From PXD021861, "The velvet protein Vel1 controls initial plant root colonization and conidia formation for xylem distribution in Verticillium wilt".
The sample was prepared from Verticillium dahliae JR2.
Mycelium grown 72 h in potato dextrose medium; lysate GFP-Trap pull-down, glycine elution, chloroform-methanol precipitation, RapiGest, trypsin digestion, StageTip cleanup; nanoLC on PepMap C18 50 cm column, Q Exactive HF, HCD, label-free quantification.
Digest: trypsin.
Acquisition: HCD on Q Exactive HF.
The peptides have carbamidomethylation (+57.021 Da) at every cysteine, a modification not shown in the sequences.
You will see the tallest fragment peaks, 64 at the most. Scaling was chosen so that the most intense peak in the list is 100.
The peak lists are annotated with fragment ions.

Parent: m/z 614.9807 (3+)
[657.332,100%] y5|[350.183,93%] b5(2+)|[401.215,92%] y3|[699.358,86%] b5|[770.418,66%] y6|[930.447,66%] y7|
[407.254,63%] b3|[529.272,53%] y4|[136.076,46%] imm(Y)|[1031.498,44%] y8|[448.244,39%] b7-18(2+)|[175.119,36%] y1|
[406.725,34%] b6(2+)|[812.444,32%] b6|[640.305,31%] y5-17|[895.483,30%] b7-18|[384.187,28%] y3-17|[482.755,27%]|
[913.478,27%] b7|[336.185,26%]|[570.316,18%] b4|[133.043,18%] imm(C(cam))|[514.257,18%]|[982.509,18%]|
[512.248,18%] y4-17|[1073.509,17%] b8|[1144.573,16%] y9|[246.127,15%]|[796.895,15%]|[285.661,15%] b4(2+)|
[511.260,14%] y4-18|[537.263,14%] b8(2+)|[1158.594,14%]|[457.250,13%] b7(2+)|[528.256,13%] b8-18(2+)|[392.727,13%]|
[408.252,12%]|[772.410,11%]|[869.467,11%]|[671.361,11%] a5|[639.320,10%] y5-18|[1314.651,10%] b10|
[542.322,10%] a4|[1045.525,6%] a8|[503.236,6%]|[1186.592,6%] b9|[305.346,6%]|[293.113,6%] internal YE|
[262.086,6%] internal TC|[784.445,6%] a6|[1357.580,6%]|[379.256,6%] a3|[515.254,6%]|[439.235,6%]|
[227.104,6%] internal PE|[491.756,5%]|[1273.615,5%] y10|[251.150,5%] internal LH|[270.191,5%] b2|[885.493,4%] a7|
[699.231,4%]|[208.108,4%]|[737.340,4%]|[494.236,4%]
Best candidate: RLHYELTCLQQPER
Reliability: confident
Other candidates: none
Mods: only the fixed ones; Precursor mass error: -0.2 ppm; Matched intensity: 84%; Backbone bonds with an ion: 11 of 13; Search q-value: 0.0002; Observed mass: 1841.920 Da; Stretches of unproven order: R1-L2, P12-E13